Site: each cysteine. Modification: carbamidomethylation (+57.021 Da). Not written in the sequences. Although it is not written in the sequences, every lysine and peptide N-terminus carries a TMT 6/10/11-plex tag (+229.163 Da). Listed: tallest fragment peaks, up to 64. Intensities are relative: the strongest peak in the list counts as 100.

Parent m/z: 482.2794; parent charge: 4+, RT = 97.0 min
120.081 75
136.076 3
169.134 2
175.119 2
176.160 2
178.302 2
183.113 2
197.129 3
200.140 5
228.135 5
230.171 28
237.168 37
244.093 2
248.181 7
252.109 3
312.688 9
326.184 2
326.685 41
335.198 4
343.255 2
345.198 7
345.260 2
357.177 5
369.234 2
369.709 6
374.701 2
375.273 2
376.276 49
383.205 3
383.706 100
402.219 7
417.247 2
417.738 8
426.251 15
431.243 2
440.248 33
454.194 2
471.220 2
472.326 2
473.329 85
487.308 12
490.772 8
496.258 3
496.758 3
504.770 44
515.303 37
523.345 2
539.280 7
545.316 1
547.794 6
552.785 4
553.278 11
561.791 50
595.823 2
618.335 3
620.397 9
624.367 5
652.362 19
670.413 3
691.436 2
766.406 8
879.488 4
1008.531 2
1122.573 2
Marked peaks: 376.276 [y1 +K]; 473.329 [y2 +P]; 237.168 [y2^2+]; 620.397 [y3 +F]; 691.436 [y4 +A]; 345.198 [b1 +D]; 402.219 [b2 +G]; 515.303 [b3 +I]; 652.362 [b4 +H]; 326.685 [b4^2+]; 766.406 [b5 +N]; 383.706 [b5^2+]; 879.488 [b6 +L]; 440.248 [b6^2+]; 1008.531 [b7 +E]; 504.770 [b7^2+]; 1122.573 [b8 +N]; 561.791 [b8^2+]; 618.335 [b9^2+ +I]; 374.701 [b5-H2O^2+]; 431.243 [b6-H2O^2+]; 496.258 [b7-NH3^2+]; 552.785 [b8-H2O^2+]; 553.278 [b8-NH3^2+]; 487.308 [a3]; 624.367 [a4]; 200.140 [NL-CO internal]; 228.135 [NL internal]; 244.093 [EN internal]; 252.109 [HN internal]; 357.177 [NLE internal]; 471.220 [NLEN internal]; 120.081 [immonium F]; 230.171 [whole tag]; 496.758 [b7-NH3^2+ 13C]
Putative peptide: DGIHNLENIAFPK
Confidence: almost certain, 99%
Also possible: nothing close
Precursor mass error: +5.6 ppm
Backbone bonds with an ion: 12 of 12
Organism: Mus musculus
Neutral mass: 1925.088 Da

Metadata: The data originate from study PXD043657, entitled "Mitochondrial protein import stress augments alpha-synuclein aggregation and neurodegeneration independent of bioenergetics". The sample comes from Mus musculus. Recorded for this sample: material: spinal cord, Triton X-100 insoluble fraction; extract: 0.5% Triton X-100 insoluble fraction. The protein sample was treated with trypsin for digestion. Analysis was carried out on Orbitrap Fusion Lumos.